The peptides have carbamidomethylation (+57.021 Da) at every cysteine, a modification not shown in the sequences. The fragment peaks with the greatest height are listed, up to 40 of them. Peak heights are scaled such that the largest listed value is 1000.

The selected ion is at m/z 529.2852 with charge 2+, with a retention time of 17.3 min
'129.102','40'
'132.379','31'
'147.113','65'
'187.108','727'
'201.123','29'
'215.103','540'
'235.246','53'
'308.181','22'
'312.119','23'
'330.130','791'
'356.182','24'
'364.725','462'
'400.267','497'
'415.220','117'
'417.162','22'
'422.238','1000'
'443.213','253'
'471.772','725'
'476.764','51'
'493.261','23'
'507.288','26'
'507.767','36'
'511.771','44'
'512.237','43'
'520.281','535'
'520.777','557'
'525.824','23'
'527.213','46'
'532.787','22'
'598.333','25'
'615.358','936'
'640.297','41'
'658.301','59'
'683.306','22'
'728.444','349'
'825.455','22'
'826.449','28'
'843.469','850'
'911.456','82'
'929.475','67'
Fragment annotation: 147.113 = y1 | 400.267 = y3 | 615.358 = y5 | 308.181 = y5++ | 728.444 = y6 | 364.725 = y6++ | 843.469 = y7 | 422.238 = y7++ | 471.772 = y8++ | 215.103 = b2 | 330.130 = b3 | 443.213 = b4 | 658.301 = b6 | 911.456 = b8 | 129.102 = y1-H2O | 598.333 = y5-NH3 | 825.455 = y7-H2O | 826.449 = y7-NH3 | 312.119 = b3-H2O | 512.237 = b5-H2O | 640.297 = b6-H2O | 187.108 = a2 | 415.220 = a4 | 520.281 = parent-H2O++ | 520.777 = parent-NH3++ | 201.123 = internal-LS
Top candidate: DVDLSQPRK
P(correct): 0.99
Modifications: none | Formula: C44H76N14O16 | Neutral mass: 1056.556 Da

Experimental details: Sample details: run type: standard. The fragments were produced by HCD. Material: synthetic peptides.